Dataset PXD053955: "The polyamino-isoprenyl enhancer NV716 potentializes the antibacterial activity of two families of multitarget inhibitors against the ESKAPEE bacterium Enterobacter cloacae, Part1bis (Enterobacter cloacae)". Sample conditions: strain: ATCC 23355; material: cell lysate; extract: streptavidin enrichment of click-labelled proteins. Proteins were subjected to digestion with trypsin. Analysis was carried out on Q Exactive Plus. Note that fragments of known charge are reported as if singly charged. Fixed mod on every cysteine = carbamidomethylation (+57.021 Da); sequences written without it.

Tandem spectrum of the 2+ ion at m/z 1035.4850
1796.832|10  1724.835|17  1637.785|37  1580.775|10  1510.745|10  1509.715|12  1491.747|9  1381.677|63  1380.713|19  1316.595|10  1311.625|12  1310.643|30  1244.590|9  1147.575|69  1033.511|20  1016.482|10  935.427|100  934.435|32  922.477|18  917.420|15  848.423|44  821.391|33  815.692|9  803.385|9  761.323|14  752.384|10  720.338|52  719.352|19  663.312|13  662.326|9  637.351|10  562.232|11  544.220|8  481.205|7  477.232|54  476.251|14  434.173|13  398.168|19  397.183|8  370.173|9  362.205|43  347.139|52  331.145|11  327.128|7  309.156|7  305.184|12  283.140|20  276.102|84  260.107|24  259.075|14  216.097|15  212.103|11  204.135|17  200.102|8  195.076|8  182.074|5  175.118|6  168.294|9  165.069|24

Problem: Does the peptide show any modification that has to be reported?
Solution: Yep: oxidation on M1.

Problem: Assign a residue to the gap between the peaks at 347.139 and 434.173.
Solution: The gap equals 87.034 and corresponds to serine (S), which has a residue mass of 87.032.

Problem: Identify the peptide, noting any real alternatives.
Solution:
- M(ox)QASGAQAYLVNTGWNGTGK: high

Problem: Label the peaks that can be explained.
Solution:
276.102  b2
347.139  b3
362.205  y4
934.435  y9
1033.511  y10
283.140  b3-CH4SO
719.352  y7
1380.713  y13
204.135  y2
917.420  y9-NH3
216.097  internal ASG
476.251  y5
761.323  b8
259.075  b2-NH3
434.173  b4
305.184  y3
562.232  b6
212.103  b2-CH4SO
1016.482  y10-NH3
662.326  y6
370.173  b4-CH4SO
1491.747  y14-NH3
544.220  b6-H2O

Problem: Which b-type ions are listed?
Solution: b2, b3, b4, b6 and b8.

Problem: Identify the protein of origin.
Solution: Phosphoenolpyruvate carboxykinase (ATP) (pckA, A0A411IME6), residues 428 to 447; the same sequence is also encoded elsewhere (other genes: 1).

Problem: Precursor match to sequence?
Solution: Against the calculated m/z of 1035.4891, the error is -4.0 ppm.